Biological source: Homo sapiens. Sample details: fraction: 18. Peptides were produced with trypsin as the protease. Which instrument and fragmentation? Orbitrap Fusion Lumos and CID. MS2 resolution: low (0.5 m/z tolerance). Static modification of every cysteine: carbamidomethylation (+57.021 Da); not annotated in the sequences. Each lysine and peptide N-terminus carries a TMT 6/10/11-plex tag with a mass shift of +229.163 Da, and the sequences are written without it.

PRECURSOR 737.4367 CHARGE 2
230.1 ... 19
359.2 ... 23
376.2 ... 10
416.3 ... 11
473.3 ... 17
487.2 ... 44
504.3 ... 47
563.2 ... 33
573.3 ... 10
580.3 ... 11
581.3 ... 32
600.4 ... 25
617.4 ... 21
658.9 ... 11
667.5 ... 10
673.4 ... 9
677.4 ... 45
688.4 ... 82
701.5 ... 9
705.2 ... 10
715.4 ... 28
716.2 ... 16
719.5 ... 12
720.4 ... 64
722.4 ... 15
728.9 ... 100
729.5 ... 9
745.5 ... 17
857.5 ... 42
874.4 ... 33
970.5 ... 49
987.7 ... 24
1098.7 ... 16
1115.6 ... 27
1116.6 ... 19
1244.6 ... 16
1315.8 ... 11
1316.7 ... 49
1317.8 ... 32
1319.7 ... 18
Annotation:
376.2  y1 +K
504.3  y2 +Q
617.4  y3 +I
745.5  y4 +Q
874.4  y5 +E
987.7  y6 +L
1115.6  y7 +Q
359.2  b1 +E
487.2  b2 +Q
600.4  b3 +L
729.5  b4 +E
857.5  b5 +Q
970.5  b6 +I
1098.7  b7 +Q
728.9  precursor-H2O^2
1116.6  y7 13C
Top candidate: EQLEQIQK
Probability correct: 0.99
Lower-ranked matches: nothing close
Formula: C59[13C]8H114N14[15N]2O20 | Calculated monoisotopic mass: 1472.8604 Da | Precursor mass error: -1.1 ppm | Matched intensity: 47% | Backbone bonds with an ion: 7 of 7 | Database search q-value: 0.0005 | Protein match: E3 ubiquitin-protein ligase COP1 (COP1, Q8NHY2) | Species: Homo sapiens | Precursor neutral mass: 1472.859 Da | Stretches of unproven order: none